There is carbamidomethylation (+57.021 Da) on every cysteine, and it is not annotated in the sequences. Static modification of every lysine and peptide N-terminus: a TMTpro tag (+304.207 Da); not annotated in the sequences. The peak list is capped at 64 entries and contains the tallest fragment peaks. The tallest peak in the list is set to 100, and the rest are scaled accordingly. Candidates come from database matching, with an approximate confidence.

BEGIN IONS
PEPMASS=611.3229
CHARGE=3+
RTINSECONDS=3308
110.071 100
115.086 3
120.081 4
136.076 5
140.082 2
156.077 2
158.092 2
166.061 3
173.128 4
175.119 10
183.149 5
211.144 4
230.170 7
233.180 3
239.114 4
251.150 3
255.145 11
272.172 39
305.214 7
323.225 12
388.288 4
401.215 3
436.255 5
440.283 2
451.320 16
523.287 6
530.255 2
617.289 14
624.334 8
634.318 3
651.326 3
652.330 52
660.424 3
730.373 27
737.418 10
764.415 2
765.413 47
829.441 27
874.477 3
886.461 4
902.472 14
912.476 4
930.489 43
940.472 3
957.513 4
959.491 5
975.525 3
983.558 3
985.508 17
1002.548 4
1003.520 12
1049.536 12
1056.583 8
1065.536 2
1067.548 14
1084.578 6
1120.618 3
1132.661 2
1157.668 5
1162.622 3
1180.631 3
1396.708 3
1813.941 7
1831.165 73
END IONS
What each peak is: y1 175.12 | y2 272.17 | y3 401.22 | y4 530.26 | y5 617.29 | y6 730.37 | y7 829.44 | y8 930.49 | y9 1067.55 | y10 1180.63 | y12 1396.71 | b1 436.26 | b2 523.29 | b3 652.33 | b4 765.41 | b5 902.47 | b6 1003.52 | y1-17 158.09 | y2-17 255.15 | y8-18 912.48 | y9-18 1049.54 | y10-18 1162.62 | b3-18 634.32 | b6-18 985.51 | b7-18 1084.58 | a3 624.33 | a4 737.42 | a5 874.48 | a6 975.53 | int(HT) 239.11 | int(IH) 251.15 | H immonium 110.07 | intact tag 305.21
Possible sequences: {"MSEIHTVLSEEPR": "almost certain"}
Molecular formula: C72[13C]7H131N19[15N]2O26S
Matched intensity: 72%
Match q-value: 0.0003
Protein match: Rho GTPase-activating protein 5 (Arhgap5, A6HBI5)
Protein positions: 515-527
Observed mass: 1830.947 Da
Order taken from the database: none

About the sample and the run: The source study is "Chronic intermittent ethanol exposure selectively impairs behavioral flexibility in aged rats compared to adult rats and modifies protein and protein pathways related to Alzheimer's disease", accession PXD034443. This sample is of Rattus norvegicus origin. The peptides result from digestion with trypsin. Acquisition was done on Q Exactive HF.